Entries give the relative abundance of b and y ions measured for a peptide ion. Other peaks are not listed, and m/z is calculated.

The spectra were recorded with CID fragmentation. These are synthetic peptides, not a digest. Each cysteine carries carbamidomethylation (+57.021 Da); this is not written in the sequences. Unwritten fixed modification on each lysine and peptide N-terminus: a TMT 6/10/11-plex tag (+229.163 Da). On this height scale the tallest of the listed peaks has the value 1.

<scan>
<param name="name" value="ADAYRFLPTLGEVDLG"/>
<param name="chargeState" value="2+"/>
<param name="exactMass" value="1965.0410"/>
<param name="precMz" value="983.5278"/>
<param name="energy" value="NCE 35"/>
<mass>416.234 632.848 650.335 689.390 717.901 782.422 806.436 831.956 889.470 900.467 946.012 953.504 1066.588 1264.689 1316.721 1377.773 1550.821 1563.837</mass>
<I>0.06 0.02 0.01 0.04 0.04 0.26 0.02 0.12 1.00 0.06 0.24 0.03 0.12 0.01 0.01 0.03 0.05 0.01</I>
<ann>"b2" "b9++" "b4" "b10++" "b11++" "b12++" "b5" "b13++" "b14++" "y9" "b15++" "b6" "b7" "b9" "y12" "b10" "y14" "b12"</ann>
</scan>

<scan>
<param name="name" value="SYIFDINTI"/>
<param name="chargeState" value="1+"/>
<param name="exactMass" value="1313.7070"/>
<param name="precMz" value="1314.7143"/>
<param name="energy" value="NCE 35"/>
<mass>480.266 593.350 740.418 855.445 968.529 1082.572 1183.620</mass>
<I>0.08 0.17 0.14 1.00 0.41 0.32 0.24</I>
<ann>"b2" "b3" "b4" "b5" "b6" "b7" "b8"</ann>
</scan>

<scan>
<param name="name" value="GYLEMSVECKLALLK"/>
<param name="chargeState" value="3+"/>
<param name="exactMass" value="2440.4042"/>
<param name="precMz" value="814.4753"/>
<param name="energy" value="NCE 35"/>
<mass>287.192 301.726 376.276 450.255 489.360 563.339 572.415 602.444 652.430 673.481 692.382 716.952 766.486 786.565 823.422 828.430 875.522 884.973 910.454 920.491 940.044 977.033 996.586 1009.523 1033.575 1078.117 1138.565 1143.823</mass>
<I>0.02 0.02 0.38 0.09 0.20 0.09 0.07 0.20 0.29 0.22 0.16 0.11 0.09 0.42 0.07 0.18 0.18 0.40 0.07 0.38 0.09 0.29 0.13 0.07 0.31 0.07 0.09 1.00</I>
<ann>"b1" "y3++" "y1" "b2" "y2" "b3" "y6++" "y3" "y7++" "y4" "b4" "y8++" "y9++" "y5" "b5" "b10++" "y11++" "b11++" "b6" "b12++" "y12++" "b13++" "y13++" "b7" "b14++" "y14++" "b8" "y6"</ann>
</scan>

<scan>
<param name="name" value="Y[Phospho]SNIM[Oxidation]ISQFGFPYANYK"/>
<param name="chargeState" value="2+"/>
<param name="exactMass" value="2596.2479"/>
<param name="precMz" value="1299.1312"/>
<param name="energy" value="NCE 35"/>
<mass>376.276 473.200 539.339 560.232 594.816 653.382 674.275 724.419 787.359 832.438 887.482 905.955 934.394 984.535 1019.519 1047.478 1131.604 1134.510 1188.625 1262.569 1335.693 1409.637 1463.752 1466.659 1550.784 1613.727 1663.868 1810.904 1873.843 1923.988 1944.880</mass>
<I>0.06 0.04 0.08 0.01 0.02 0.10 0.11 0.15 0.16 0.01 0.04 0.01 0.12 1.00 0.05 0.20 0.16 0.03 0.36 0.11 0.16 0.13 0.08 0.08 0.41 0.33 0.07 0.07 0.03 0.01 0.02</I>
<ann>"y1" "b1" "y2" "b2" "y8++" "y3" "b3" "y4" "b4" "y12++" "y5" "y13++" "b5" "y6" "y15++" "b6" "y7" "b7" "y8" "b8" "y9" "b9" "y10" "b10" "y11" "b11" "y12" "y13" "b13" "y14" "b14"</ann>
</scan>

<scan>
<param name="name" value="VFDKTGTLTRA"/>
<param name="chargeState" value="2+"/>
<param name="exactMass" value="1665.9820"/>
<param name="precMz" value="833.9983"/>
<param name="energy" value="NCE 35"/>
<mass>329.239 347.204 460.288 476.307 525.323 538.835 553.834 561.336 591.334 596.348 604.358 618.357 660.900 669.883 711.424 719.405 789.474 948.592 1049.640 1076.662 1106.661 1191.689 1207.709 1320.793 1338.758 1421.840</mass>
<I>0.15 0.02 0.03 0.07 0.01 1.00 0.02 0.03 0.78 0.05 0.03 0.08 0.10 0.05 0.10 0.15 0.54 0.06 0.03 0.69 0.02 0.07 0.02 0.03 0.17 0.04</I>
<ann>"b1" "y3" "y4" "b2" "b5++" "y8++" "b6++" "y5" "b3" "y9++" "b7++" "y6" "b8++" "y10++" "b9++" "y7" "b10++" "b4" "b5" "y8" "b6" "y9" "b7" "b8" "y10" "b9"</ann>
</scan>

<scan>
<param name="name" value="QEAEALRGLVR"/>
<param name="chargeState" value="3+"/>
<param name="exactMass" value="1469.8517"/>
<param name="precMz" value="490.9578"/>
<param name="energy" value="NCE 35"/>
<mass>175.119 274.187 300.701 357.243 358.229 387.271 392.761 444.293 457.283 492.801 514.290 542.801 557.322 558.308 599.343 600.394 648.877 687.351 758.388 784.515 871.472 1197.679</mass>
<I>0.19 0.03 0.02 0.03 0.20 0.03 1.00 0.36 0.03 0.02 0.16 0.10 0.12 0.21 0.58 0.08 0.90 0.63 0.19 0.01 0.04 0.01</I>
<ann>"y1" "y2" "y5++" "y6++" "b1" "y3" "y7++" "y4" "y8++" "y9++" "b7++" "b8++" "y10++" "b3" "b9++" "y5" "b10++" "b4" "b5" "y7" "b6" "b9"</ann>
</scan>

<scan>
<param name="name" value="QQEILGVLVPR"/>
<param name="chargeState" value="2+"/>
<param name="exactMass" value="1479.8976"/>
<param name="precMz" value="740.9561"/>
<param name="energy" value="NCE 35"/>
<mass>272.172 358.229 371.240 484.324 486.287 583.393 615.330 640.414 728.414 753.498 841.498 866.582 898.520 995.625 997.588 1110.672 1123.683 1209.740 1306.793</mass>
<I>0.33 0.51 0.14 0.22 0.31 0.10 1.00 0.64 0.55 0.47 0.54 0.79 0.82 0.48 0.80 0.73 0.84 0.69 0.09</I>
<ann>"y2" "b1" "y3" "y4" "b2" "y5" "b3" "y6" "b4" "y7" "b5" "y8" "b6" "y9" "b7" "b8" "y10" "b9" "b10"</ann>
</scan>

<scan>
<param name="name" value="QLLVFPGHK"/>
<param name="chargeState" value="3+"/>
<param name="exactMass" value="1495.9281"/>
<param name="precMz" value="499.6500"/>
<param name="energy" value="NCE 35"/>
<mass>257.171 285.682 334.208 358.229 376.276 407.742 457.276 471.313 513.335 561.337 570.356 584.397 667.409 683.465 814.477 830.534 984.608</mass>
<I>0.37 0.10 1.00 0.01 0.23 0.31 0.02 0.05 0.11 0.05 0.20 0.16 0.37 0.49 0.02 0.46 0.04</I>
<ann>"y2++" "y3++" "y4++" "b1" "y1" "y5++" "y6++" "b2" "y2" "b8++" "y3" "b3" "y4" "b4" "y5" "b5" "b7"</ann>
</scan>

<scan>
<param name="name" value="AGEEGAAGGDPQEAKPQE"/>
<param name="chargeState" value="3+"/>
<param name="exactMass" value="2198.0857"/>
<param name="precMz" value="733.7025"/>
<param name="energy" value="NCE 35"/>
<mass>373.172 578.314 664.338 673.335 692.849 744.373 801.467 815.410 913.968 929.453 930.509 1044.479</mass>
<I>0.14 0.08 0.01 0.01 0.02 0.02 0.03 0.03 1.00 0.13 0.02 0.08</I>
<ann>"y3" "y8++" "y10++" "b5" "y11++" "b6" "y5" "b7" "b15++" "b9" "y6" "b10"</ann>
</scan>